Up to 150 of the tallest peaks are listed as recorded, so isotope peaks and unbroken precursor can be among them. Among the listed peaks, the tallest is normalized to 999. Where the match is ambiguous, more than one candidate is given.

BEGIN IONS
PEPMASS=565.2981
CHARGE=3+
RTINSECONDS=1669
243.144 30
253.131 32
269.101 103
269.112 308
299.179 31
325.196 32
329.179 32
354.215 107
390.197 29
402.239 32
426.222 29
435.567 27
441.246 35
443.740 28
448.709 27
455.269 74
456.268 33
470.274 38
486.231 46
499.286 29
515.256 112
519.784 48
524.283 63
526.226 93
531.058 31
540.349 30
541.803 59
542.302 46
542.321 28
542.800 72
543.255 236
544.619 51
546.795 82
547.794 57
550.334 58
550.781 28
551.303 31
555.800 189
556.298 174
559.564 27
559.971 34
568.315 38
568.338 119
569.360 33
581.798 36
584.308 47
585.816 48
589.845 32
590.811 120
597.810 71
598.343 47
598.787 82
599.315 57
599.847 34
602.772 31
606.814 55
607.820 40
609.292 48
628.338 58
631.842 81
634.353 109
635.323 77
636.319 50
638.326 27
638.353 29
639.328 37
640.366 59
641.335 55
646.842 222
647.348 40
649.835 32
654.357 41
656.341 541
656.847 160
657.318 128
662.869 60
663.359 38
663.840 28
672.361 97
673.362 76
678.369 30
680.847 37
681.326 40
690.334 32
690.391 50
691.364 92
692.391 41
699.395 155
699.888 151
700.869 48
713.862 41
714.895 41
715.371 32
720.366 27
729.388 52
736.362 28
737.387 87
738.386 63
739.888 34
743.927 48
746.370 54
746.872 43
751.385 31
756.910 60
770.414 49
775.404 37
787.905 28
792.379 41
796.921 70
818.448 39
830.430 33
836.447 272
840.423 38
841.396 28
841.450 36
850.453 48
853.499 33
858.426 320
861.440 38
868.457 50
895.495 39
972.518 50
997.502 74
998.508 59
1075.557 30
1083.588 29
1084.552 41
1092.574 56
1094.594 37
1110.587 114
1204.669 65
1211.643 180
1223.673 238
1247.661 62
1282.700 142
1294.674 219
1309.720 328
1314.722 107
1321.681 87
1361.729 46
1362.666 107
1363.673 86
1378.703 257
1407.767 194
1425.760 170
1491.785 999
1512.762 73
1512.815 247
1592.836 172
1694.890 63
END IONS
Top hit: TTIGGKNGEPKQTISY [high, 99%]
Precursor error: +2.5 ppm; Cleavages seen: 11 of 15; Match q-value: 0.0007; Neutral mass: 1692.872 Da; Specificity: one end was not made by the enzyme
Peaks accounted for:
243.144  internal GGK
269.112  y(2)
354.215  internal PKQ
597.810  b(12)-NH3 2+
654.357  b(7)-H2O
672.361  b(7)
673.362  b(7) 13C
680.847  y(13)-H2O 2+
681.326  y(13)-NH3 2+
729.388  b(8)
737.387  y(14)-H2O 2+
756.910  b(15) 2+
787.905  y(15)-H2O 2+
796.921  y(15) 2+
818.448  y(7)-H2O
836.447  y(7)
840.423  b(9)-H2O
841.396  b(9)-NH3
858.426  b(9)
1083.588  b(11)
1211.643  b(12)
1294.674  b(13)-H2O
1321.681  y(12)
1378.703  y(13)
1407.767  b(14)-H2O
1425.760  b(14)
1491.785  y(14)
1512.815  b(15)
1592.836  y(15)

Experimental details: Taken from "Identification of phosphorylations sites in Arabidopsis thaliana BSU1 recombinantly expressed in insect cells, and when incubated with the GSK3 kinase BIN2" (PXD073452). The sample originates from Arabidopsis thaliana. Digestion of the proteins employed chymotrypsin.